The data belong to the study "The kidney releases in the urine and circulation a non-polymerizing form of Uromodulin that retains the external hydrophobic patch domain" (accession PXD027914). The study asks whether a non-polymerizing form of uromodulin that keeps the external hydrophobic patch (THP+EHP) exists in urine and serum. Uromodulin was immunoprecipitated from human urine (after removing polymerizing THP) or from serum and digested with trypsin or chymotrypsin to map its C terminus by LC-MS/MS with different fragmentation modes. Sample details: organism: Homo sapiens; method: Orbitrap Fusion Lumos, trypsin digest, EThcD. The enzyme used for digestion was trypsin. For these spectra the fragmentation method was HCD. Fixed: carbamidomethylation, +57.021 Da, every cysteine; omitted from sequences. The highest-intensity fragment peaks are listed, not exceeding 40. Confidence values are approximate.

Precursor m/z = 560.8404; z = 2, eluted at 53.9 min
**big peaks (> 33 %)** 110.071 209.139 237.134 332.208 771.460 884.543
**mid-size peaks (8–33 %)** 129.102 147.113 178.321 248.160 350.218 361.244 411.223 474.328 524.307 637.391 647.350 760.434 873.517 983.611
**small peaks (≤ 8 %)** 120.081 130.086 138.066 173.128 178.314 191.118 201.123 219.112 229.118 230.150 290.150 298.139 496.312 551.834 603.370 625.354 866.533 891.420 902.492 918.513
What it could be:
1. HVLPAELLTK (confident)
Molecular formula: C52H89N13O14 | Precursor error: +0.9 ppm | Intensity explained: 87% | Backbone bonds with an ion: 8 of 9 | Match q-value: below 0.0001 | Order not fixed by the main ion series: P4-A5
Fragment annotation:
- y1+, 147.113
- y2+, 248.160
- y3+, 361.244
- y4+, 474.328
- y5+, 603.370
- y7+, 771.460
- y8+, 884.543
- y9+, 983.611
- b2+, 237.134
- b3+, 350.218
- b6+, 647.350
- b7+, 760.434
- b8+, 873.517
- y1-H2O+, 129.102
- y1-NH3+, 130.086
- y2-H2O+, 230.150
- y8-H2O+, 866.533
- b3-H2O+, 332.208
- a2+, 209.139
- precursor-H2O++, 551.834
- internal-PAE, 298.139
- internal-LPAE, 411.223
- internal-PAELL, 524.307
- internal-PAELLT, 625.354
- immonium H, 110.071